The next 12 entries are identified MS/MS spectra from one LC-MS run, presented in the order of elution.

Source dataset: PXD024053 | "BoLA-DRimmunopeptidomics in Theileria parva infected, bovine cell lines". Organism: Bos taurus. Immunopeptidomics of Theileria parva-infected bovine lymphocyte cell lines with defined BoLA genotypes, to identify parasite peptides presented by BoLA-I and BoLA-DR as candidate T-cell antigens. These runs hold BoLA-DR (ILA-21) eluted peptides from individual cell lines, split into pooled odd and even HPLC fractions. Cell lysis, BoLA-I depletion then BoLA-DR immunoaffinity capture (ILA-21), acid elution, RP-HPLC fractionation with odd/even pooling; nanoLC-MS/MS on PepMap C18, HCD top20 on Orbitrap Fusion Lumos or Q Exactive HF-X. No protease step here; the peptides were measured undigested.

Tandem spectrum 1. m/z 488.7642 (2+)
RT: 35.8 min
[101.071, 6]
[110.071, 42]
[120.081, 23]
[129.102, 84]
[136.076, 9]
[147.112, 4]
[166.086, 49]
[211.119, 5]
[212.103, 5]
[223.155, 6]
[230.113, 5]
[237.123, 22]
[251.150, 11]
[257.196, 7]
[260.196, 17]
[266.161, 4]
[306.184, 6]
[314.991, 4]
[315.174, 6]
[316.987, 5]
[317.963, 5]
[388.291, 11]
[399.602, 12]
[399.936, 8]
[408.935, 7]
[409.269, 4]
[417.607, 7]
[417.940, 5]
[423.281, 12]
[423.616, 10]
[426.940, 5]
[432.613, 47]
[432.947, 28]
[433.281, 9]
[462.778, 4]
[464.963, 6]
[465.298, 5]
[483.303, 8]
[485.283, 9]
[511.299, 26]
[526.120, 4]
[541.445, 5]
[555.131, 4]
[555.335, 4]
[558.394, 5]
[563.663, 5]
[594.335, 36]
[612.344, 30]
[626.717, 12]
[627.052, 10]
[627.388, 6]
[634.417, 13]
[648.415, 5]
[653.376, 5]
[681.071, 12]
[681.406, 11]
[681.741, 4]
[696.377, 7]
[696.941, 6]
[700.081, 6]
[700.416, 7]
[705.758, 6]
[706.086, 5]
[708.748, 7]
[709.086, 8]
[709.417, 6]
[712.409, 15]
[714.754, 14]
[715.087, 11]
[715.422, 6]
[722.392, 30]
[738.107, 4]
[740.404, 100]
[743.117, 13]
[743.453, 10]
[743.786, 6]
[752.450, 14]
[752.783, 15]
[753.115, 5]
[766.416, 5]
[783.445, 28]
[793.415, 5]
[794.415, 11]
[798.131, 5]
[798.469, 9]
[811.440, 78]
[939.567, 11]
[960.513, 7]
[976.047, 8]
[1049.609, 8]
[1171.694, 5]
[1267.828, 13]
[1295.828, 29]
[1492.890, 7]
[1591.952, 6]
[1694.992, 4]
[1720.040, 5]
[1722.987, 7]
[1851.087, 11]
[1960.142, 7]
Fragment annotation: 166.09 y1 +F, 237.12 y2 +A, 315.17 b3 +SAR, 511.30 b5 +PV, 612.34 b6 +T, 740.40 b7 +Q, 811.44 b8 +A, 594.34 b6-H2O, 722.39 b7-H2O, 794.42 b8-NH3, 483.30 a5, 712.41 a7, 783.45 a8, 101.07 Q immonium, 120.08 F immonium
Proposed peptides:
1. SARPVTQAF (prob. 95%)
Formula: C43H69N13O13
Mass error: +0.1 ppm
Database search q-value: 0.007

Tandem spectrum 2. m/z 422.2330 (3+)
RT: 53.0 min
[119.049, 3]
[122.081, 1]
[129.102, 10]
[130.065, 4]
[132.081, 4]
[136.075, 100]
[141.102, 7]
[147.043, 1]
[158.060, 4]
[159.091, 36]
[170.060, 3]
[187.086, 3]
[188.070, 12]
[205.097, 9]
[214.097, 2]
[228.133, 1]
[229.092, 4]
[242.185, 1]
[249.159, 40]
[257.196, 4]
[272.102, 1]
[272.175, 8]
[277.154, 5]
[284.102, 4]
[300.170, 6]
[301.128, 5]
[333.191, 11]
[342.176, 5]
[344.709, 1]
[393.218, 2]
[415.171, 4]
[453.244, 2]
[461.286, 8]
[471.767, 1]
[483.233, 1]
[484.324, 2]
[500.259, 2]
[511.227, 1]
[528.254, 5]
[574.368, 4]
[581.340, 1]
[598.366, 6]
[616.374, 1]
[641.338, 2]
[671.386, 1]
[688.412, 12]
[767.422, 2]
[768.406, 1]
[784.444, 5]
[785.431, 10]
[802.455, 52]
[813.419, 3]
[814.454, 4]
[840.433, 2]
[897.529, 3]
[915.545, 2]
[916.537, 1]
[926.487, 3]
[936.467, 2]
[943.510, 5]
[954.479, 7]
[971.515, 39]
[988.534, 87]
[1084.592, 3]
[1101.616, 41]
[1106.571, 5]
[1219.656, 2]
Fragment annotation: 205.10 y1 +W, 333.19 y2 +K, 461.29 y3 +K, 574.37 y4 +I, 688.41 y5 +N, 344.71 y5^2, 802.46 y6 +N, 988.53 y7 +W, 1101.62 y8 +L, 277.15 b2 +YL, 187.09 y1-H2O, 671.39 y5-NH3, 785.43 y6-NH3, 393.22 y6-NH3^2, 971.52 y7-NH3, 1084.59 y8-NH3, 249.16 a2, 228.13 internal-NI, 229.09 internal-NN, 242.19 internal-IK, 257.20 internal-KK, 272.18 internal-LW-CO, 300.17 internal-LW, 301.13 internal-WN, 342.18 internal-NNI, 415.17 internal-WNN, 484.32 internal-NIKK, 528.25 internal-LWNN, 136.08 Y immonium, 159.09 W immonium
Proposed peptides:
1. YLWNNIKKW (prob. 99%)
Formula: C63H89N15O13
Mass error: +0.6 ppm
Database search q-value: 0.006

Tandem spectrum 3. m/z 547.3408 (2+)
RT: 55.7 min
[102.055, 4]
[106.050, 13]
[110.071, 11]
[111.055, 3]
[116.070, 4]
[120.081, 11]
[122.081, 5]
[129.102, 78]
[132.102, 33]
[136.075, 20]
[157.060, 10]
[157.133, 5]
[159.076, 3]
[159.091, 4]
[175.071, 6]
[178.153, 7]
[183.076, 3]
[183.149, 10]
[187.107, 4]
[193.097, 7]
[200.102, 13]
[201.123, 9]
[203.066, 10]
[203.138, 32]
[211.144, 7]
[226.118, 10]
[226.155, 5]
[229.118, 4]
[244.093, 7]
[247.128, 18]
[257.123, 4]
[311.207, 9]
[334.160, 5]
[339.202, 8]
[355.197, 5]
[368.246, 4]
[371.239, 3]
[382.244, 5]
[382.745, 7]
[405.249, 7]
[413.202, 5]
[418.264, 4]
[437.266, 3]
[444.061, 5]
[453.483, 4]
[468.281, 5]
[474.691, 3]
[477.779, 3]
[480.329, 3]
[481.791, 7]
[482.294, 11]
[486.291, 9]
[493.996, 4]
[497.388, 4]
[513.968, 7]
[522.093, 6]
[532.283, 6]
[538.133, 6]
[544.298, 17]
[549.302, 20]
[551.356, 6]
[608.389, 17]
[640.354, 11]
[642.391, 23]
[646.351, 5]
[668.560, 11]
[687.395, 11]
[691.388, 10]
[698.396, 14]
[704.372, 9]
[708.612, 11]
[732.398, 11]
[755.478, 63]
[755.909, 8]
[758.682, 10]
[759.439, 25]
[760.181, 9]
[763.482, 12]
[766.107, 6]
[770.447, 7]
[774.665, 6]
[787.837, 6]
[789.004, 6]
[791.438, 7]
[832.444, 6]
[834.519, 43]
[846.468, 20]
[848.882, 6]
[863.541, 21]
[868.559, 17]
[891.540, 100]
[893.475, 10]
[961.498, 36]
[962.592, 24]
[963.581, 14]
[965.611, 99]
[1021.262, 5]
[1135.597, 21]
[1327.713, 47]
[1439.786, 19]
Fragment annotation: 132.10 y1 +L, 203.14 y2 +A, 486.29 y5 +PSV, 642.39 y6 +R, 755.48 y7 +L, 868.56 y8 +L, 965.61 y9 +P, 226.12 b3 +AGP, 339.20 b4 +L, 608.39 b6 +LR, 891.54 b9 +PSV, 481.79 b10^2 +A, 468.28 y5-H2O, 111.06 b2-H2O, 437.27 b9-H2O^2, 311.21 a4, 863.54 a9, 355.20 internal-PSVA, 480.33 internal-PLLR
Proposed peptides:
1. AGPLLRPSVAL (prob. 98%)
Formula: C50H88N14O13
Mass error: +1.4 ppm
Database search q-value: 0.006

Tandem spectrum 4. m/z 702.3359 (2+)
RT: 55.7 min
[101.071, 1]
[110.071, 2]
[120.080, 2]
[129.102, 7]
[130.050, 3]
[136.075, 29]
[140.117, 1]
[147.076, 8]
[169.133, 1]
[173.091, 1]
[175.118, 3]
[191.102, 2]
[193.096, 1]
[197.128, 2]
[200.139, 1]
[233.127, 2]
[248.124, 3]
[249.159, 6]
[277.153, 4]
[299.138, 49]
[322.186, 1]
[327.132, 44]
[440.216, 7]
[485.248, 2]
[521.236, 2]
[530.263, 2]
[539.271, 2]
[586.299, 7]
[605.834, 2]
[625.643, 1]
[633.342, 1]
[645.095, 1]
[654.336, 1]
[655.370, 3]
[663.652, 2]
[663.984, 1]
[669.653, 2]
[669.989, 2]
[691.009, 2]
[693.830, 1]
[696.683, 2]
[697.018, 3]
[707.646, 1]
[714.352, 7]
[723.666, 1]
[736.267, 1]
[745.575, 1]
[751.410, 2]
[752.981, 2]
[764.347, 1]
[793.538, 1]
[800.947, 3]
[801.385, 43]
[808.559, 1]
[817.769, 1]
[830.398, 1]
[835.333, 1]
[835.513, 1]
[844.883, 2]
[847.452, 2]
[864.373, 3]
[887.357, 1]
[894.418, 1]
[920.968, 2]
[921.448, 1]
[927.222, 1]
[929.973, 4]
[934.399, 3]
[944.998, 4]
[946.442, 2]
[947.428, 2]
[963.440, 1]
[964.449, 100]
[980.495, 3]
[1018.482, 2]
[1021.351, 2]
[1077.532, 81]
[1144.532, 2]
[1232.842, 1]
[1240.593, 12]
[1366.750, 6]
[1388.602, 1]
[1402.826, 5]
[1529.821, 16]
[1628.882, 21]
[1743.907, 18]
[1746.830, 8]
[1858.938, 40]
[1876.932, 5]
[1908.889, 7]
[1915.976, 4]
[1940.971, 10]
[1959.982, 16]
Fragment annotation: 175.12 y1 +R, 322.19 y2 +F, 485.25 y3 +Y, 586.30 y4 +T, 714.35 y5 +Q, 801.39 y6 +S, 964.45 y7 +Y, 1077.53 y8 +I, 539.27 y8^2, 1240.59 y9 +Y, 327.13 b2 +YY, 440.22 b3 +I, 946.44 y7-H2O, 947.43 y7-NH3, 530.26 y8-H2O^2, 299.14 a2, 249.16 internal-YI-CO, 277.15 internal-YI, 101.07 Q immonium, 120.08 F immonium, 136.08 Y immonium
Proposed peptides:
1. YYIYSQTYFR (prob. 99%)
Formula: C69H90N14O18
Mass error: +1.1 ppm
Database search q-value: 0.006

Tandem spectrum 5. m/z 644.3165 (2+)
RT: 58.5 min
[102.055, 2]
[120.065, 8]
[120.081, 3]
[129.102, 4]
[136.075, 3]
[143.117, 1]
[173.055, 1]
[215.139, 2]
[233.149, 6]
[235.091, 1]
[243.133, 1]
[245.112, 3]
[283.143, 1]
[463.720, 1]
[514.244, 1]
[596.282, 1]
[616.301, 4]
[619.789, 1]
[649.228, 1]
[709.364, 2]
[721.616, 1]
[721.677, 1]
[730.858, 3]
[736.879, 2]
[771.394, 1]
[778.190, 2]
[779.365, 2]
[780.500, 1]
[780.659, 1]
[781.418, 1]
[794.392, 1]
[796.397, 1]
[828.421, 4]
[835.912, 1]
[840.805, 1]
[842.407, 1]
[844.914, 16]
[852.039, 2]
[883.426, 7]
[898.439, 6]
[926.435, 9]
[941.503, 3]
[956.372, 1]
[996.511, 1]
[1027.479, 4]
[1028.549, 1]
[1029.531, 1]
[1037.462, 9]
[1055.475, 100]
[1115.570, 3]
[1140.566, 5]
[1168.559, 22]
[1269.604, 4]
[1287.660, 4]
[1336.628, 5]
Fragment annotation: 120.07 y1 +T, 233.15 y2 +I, 828.42 y6, 941.50 y7 +I, 1115.57 y9 +SS, 173.06 b2 +GD, 616.30 b6, 779.37 b7 +Y, 926.44 b8 +F, 463.72 b8^2, 1055.48 b9 +E, 1168.56 b10 +I, 102.06 y1-H2O, 215.14 y2-H2O, 1037.46 b9-H2O, 898.44 a8, 1027.48 a9, 1140.57 a10, 243.13 internal-EI, 596.28 internal-RYFE, 120.08 F immonium, 136.08 Y immonium
Proposed peptides:
1. GDSSIRYFEIT (prob. 99%)
Formula: C57H86N14O20
Mass error: +3.2 ppm
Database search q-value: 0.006

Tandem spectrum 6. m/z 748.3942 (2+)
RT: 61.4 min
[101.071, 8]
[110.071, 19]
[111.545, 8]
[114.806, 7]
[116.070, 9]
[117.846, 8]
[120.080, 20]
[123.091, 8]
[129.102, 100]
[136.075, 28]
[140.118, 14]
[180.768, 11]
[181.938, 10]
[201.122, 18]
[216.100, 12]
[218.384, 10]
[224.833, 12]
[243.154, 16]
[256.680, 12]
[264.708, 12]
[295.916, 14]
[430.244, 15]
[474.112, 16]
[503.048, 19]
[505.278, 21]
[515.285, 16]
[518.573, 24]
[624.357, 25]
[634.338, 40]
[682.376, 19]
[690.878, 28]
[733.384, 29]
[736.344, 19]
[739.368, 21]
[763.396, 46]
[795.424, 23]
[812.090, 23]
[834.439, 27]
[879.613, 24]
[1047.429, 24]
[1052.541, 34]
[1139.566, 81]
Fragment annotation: 763.40 y7, 834.44 y8 +A, 1052.54 y10 +AF, 1139.57 y11 +S, 634.34 y12^2 +K, 690.88 y13^2 +I, 515.29 b5, 733.38 b7 +FA, 682.38 y13-NH3^2, 201.12 a2, 430.24 internal-PFGK, 120.08 F immonium
Proposed peptides:
1. DIKSAFAPFGKISD (prob. 98%)
Formula: C69H106N16O21
Mass error: +1.3 ppm
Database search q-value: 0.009

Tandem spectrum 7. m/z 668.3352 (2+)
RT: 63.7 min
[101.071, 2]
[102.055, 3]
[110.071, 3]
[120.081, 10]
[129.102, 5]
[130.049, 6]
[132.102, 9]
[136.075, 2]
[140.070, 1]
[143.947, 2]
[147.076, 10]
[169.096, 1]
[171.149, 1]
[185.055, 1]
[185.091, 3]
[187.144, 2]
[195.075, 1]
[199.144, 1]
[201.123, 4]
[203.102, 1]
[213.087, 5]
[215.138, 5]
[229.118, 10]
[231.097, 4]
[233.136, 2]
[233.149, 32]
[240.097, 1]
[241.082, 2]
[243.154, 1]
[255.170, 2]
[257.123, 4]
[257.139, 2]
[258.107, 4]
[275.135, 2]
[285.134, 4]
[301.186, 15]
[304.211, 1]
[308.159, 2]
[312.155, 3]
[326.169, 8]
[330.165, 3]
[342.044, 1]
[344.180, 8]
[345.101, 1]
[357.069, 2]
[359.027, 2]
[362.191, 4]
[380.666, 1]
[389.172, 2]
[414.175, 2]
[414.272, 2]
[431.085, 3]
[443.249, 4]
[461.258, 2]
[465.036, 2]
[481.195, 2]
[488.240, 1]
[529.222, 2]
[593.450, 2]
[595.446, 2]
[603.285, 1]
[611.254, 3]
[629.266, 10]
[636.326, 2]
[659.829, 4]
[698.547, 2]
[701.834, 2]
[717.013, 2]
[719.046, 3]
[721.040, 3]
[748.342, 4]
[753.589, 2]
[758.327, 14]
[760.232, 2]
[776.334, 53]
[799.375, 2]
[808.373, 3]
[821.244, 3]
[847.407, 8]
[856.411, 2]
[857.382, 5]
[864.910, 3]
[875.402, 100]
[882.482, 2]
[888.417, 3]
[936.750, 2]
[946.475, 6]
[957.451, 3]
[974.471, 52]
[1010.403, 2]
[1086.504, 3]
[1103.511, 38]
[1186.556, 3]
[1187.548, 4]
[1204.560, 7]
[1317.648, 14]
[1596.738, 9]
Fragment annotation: 132.10 y1 +L, 233.15 y2 +T, 362.19 y3 +E, 461.26 y4 +V, 285.13 b2 +HF, 414.18 b3 +E, 629.27 b5 +NT, 776.33 b6 +F, 875.40 b7 +V, 974.47 b8 +V, 1103.51 b9 +E, 1204.56 b10 +T, 215.14 y2-H2O, 344.18 y3-H2O, 443.25 y4-H2O, 611.25 b5-H2O, 758.33 b6-H2O, 957.45 b8-NH3, 1186.56 b10-H2O, 257.14 a2, 748.34 a6, 847.41 a7, 946.48 a8, 171.15 internal-VV-CO, 199.14 internal-VV, 201.12 internal-VE-CO, 203.10 internal-ET-CO, 213.09 internal-ET-H2O, 229.12 internal-VE, 231.10 internal-ET, 312.16 internal-VET-H2O, 330.17 internal-VET, 102.06 E immonium, 110.07 H immonium, 120.08 F immonium
Proposed peptides:
1. HFENTFVVETL (prob. 98%)
Formula: C62H90N14O19
Mass error: +3.9 ppm
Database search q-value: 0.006

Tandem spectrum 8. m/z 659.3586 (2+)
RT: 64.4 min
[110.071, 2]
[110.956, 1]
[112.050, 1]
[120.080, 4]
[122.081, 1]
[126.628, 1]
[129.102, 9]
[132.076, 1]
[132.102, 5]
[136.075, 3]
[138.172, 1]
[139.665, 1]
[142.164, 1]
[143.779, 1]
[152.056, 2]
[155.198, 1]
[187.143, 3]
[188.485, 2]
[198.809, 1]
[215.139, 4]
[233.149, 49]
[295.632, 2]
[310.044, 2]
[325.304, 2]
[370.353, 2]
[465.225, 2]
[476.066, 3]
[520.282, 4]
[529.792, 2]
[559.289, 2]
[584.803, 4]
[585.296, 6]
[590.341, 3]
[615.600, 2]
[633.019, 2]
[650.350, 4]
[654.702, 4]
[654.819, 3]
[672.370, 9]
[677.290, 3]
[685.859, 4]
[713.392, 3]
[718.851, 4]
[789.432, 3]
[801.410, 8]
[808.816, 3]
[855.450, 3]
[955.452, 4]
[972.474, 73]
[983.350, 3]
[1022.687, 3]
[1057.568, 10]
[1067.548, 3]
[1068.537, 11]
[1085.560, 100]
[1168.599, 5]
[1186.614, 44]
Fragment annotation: 132.10 y1 +L, 233.15 y2 +T, 559.29 b5, 672.37 b6 +L, 801.41 b7 +E, 972.47 b9 +NG, 1085.56 b10 +I, 1186.61 b11 +T, 215.14 y2-H2O, 955.45 b9-NH3, 1067.55 b10-H2O, 1068.54 b10-NH3, 1168.60 b11-H2O, 584.80 b11-H2O^2, 585.30 b11-NH3^2, 1057.57 a10, 650.35 precursor-H2O^2, 120.08 F immonium
Proposed peptides:
1. KGPEFLENGITL (prob. 98%)
Formula: C60H96N14O19
Mass error: +3.8 ppm
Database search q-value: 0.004

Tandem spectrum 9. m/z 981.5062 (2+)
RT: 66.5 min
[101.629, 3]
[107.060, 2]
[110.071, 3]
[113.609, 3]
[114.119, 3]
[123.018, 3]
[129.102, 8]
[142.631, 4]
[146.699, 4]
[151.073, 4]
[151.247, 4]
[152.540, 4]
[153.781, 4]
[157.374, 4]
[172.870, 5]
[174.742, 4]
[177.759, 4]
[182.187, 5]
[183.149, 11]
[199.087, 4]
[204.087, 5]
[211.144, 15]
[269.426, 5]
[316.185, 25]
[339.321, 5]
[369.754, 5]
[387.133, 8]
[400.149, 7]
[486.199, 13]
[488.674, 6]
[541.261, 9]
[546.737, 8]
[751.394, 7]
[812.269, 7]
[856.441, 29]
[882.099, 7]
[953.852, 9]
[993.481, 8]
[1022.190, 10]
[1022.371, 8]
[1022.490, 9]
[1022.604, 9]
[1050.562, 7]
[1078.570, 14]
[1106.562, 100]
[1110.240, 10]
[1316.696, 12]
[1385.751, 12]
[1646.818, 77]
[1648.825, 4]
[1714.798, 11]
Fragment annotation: 316.19 y3 +PIS, 856.44 y8, 993.48 b8, 1106.56 b9 +L, 1316.70 b11 +PI, 1646.82 b14 +SNE, 541.26 y5-H2O, 1078.57 a9, 183.15 internal-LP-CO, 211.14 internal-LP
Proposed peptides:
1. IRETSFQMLPISNEPIS (prob. 90%)
Formula: C86H140N22O28S
Mass error: +2.6 ppm
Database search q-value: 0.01

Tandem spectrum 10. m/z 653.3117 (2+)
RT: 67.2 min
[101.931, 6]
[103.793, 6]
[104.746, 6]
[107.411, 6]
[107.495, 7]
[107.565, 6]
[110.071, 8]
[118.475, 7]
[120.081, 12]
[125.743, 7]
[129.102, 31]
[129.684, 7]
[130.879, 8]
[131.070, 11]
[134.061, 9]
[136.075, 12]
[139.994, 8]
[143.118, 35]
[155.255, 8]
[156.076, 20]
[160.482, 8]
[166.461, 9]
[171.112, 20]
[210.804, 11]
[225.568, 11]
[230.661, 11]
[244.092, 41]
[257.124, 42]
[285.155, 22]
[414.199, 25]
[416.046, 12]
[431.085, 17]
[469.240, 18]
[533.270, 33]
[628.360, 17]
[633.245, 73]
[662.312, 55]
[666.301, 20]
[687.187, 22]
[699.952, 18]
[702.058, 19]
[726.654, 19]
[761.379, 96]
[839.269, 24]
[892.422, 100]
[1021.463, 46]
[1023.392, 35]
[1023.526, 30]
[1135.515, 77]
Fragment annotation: 156.08 y1 +H, 257.12 y2 +T, 533.27 y4 +YI, 662.31 y5 +E, 761.38 y6 +V, 892.42 y7 +M, 1021.46 y8 +E, 1135.52 y9 +N, 171.11 b2 +GL, 285.16 b3 +N, 414.20 b4 +E, 143.12 a2, 244.09 internal-NE, 110.07 H immonium, 136.08 Y immonium
Proposed peptides:
1. GLNEMVEYITH (prob. 99%)
Formula: C57H88N14O19S
Mass error: +1.3 ppm
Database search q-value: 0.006

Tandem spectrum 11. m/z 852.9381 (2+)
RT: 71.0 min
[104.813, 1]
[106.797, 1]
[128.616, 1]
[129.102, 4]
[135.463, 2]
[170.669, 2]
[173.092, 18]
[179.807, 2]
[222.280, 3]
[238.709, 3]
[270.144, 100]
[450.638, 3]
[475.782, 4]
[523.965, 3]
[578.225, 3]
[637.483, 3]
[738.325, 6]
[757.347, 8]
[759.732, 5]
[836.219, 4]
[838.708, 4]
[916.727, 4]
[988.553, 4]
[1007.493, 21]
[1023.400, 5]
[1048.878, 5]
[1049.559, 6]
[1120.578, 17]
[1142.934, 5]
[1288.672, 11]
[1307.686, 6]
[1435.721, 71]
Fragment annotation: 173.09 y2 +PG, 270.14 y3 +P, 738.33 b7, 1007.49 b10 +IGV, 1120.58 b11 +I, 1435.72 b14 +SVE, 1288.67 b13-H2O
Proposed peptides:
1. SDPVAHMIGVISVEPPG (prob. 90%)
Formula: C75H121N19O24S
Mass error: +3.7 ppm
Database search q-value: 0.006

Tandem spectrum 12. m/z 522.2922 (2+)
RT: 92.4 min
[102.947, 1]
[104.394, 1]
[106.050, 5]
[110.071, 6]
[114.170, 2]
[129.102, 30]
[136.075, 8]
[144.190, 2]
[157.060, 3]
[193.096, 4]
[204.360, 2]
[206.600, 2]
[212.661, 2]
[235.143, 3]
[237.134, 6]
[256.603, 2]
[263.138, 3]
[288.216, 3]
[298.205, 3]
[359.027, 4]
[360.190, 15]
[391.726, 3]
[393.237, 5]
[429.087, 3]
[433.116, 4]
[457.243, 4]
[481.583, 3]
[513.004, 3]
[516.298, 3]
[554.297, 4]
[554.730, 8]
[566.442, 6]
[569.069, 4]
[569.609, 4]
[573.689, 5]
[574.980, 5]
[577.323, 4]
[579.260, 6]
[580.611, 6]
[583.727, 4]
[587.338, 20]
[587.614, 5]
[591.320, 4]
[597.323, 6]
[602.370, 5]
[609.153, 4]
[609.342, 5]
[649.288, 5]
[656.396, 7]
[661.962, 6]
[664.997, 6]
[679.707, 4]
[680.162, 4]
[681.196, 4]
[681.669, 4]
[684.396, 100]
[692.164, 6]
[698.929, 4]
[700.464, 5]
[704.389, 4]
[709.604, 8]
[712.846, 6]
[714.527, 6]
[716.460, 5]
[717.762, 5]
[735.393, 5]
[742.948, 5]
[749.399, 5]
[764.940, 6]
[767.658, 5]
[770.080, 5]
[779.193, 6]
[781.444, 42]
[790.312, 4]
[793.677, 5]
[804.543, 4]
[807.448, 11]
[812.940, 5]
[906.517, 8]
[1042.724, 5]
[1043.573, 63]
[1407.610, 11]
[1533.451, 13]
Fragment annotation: 263.14 y2 +PF, 360.19 y3 +P, 457.24 y4 +P, 554.30 y5 +P, 807.45 y7 +RP, 906.52 y8 +V, 237.13 b2 +HV, 393.24 b3 +R, 587.34 b5 +PP, 684.40 b6 +P, 781.44 b7 +P, 656.40 a6, 1043.57 precursor, 110.07 H immonium
Proposed peptides:
1. HVRPPPPPF (prob. 98%)
Formula: C51H74N14O10
Mass error: -1.3 ppm
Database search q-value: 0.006